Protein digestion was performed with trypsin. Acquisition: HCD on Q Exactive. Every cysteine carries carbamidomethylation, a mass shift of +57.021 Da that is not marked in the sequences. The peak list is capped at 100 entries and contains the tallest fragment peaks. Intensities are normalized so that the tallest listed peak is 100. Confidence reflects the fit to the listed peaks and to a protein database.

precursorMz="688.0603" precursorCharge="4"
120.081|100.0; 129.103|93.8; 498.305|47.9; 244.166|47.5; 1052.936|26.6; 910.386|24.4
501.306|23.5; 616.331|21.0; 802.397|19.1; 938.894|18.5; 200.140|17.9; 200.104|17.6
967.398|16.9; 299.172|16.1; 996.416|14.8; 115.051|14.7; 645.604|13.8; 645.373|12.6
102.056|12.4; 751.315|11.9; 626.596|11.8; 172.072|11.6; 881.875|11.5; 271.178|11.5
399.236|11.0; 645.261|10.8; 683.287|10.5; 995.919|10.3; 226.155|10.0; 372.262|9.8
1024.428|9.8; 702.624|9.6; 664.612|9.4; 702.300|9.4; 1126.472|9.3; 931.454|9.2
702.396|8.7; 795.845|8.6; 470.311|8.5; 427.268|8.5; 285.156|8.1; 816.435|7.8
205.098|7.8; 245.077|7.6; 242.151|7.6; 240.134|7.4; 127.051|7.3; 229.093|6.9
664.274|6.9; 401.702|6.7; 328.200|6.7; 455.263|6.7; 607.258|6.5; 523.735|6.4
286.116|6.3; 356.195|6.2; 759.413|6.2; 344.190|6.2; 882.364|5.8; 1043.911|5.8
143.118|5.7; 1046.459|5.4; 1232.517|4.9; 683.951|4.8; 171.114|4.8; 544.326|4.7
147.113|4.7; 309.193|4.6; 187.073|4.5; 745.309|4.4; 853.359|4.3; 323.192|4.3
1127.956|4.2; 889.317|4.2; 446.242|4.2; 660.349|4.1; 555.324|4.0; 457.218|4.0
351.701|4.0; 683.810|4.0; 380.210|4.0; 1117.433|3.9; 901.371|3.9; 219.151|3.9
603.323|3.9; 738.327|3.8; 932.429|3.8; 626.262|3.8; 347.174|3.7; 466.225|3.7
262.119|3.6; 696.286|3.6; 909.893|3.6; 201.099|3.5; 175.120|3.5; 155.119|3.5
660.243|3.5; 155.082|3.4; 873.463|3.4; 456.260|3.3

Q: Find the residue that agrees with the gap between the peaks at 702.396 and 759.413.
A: A residue mass of 57.021, that of glycine (G), matches the observed gap of 57.017.

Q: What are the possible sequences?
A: AKGAAVFGGGGGGGDDKDGEDEDADEKPK (prob. 99%)

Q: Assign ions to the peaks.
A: {"immonium F": 120.081, "y1-H2O+": 129.103, "b6+": 498.305, "y2+": 244.166, "y22++": 1052.936, "y17++": 910.386, "y4+": 501.306, "y5+": 616.331, "y7+": 802.397, "y18++": 938.894, "b2+": 200.140, "int(GAA)": 200.104, "y19++": 967.398, "int(GAAV)": 299.172, "y20++ 13C": 996.416, "int(GG)": 115.051, "b7+": 645.373, "immonium E": 102.056, "y23+++": 751.315, "int(GGG)": 172.072, "y16++": 881.875, "b5+": 399.236, "y19+++": 645.261, "y21+++": 683.287, "y20++": 995.919, "y2-H2O+": 226.155, "y3+": 372.262, "y21++": 1024.428, "y20+++ 13C": 664.612, "y22+++": 702.300, "y23++": 1126.472, "y8+": 931.454, "b8+": 702.396, "y14++": 795.845, "a6+": 470.311, "b10+": 816.435, "int(FG)": 205.098, "int(ED)": 245.077, "y4-H2O++": 242.151, "b3-NH3+": 240.134, "int(GGGG)": 229.093, "y20+++": 664.274, "y7++": 401.702, "b4+": 328.200, "y17+++": 607.258, "y9++": 523.735, "b9+": 759.413, "y6++": 344.190, "y22-H2O++": 1043.911, "int(AV-CO)": 143.118, "y9+": 1046.459, "y11+": 1232.517, "int(AV)": 171.114, "y1+": 147.113, "int(GE)": 187.073, "y15++": 853.359, "b7++": 323.192, "y8-H2O++": 457.218, "b8++": 351.701, "parent-NH3++++": 683.810, "b9++": 380.210, "y13++": 738.327, "y18+++": 626.262, "y8++": 466.225, "int(FGG)": 262.119, "b21++": 909.893, "b11+": 873.463}

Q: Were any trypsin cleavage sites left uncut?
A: 2, after K2 and K17.

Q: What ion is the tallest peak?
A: m/z 120.081 = immonium F; the immonium ion of phenylalanine.

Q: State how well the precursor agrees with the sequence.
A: By calculation the m/z is 688.0600, which means an error of +0.4 ppm.